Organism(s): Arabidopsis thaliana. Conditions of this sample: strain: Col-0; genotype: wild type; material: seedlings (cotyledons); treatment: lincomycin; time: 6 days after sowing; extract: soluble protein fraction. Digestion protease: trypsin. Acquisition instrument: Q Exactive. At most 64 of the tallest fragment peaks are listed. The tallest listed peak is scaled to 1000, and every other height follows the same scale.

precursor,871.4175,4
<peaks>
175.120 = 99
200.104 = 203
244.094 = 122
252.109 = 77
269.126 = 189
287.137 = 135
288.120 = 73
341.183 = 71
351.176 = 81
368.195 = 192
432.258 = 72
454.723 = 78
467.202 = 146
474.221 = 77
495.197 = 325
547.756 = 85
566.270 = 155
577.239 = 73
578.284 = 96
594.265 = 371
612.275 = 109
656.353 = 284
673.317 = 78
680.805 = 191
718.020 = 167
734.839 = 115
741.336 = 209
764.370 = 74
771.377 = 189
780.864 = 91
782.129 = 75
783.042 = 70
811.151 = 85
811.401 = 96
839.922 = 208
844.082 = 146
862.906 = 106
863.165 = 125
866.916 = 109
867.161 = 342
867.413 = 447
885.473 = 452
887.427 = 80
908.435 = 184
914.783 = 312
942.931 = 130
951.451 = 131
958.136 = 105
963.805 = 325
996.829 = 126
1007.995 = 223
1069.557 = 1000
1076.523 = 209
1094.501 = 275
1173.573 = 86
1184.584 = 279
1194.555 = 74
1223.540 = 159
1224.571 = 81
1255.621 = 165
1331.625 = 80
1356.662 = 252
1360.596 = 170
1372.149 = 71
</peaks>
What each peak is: 175.120 is y1, 244.094 is b2, 252.109 is int NH, 432.258 is y4, 454.723 is y8^2, 467.202 is a4, 495.197 is b4, 547.756 is y10^2, 566.270 is a5, 577.239 is b5-NH3, 594.265 is b5, 612.275 is y11^2, 656.353 is y6, 680.805 is y12^2, 718.020 is y19^3, 734.839 is b13^2, 741.336 is b6, 771.377 is y7, 780.864 is y14^2, 844.082 is y23^3, 866.916 is p-H2O^4, 867.161 is p-NH3^4, 867.413 is p-NH3^4 iso1, 887.427 is y16^2, 908.435 is y8, 914.783 is y25^3, 942.931 is y17-NH3^2, 951.451 is y17^2, 963.805 is y26^3, 996.829 is y27^3, 1007.995 is y18^2, 1076.523 is y19^2, 1094.501 is y10, 1173.573 is y21^2, 1194.555 is b11, 1223.540 is y11, 1331.625 is b12, 1356.662 is b24^2, 1360.596 is y12
Matches:
1. NENHVFPDAIGHHIQNVTVHEGEHDSHGSIR | 99%
PTMs: none | Chemical formula: C148H220N50O49 | Precursor error: +4.3 ppm | Bond coverage: 20 of 30 | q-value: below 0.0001 | Stretches of unproven order: N1-E2, N3-H4, P7-D8, A9-I10, N16-V17, T18-V19, G22-E23, S26-H27, G28-I30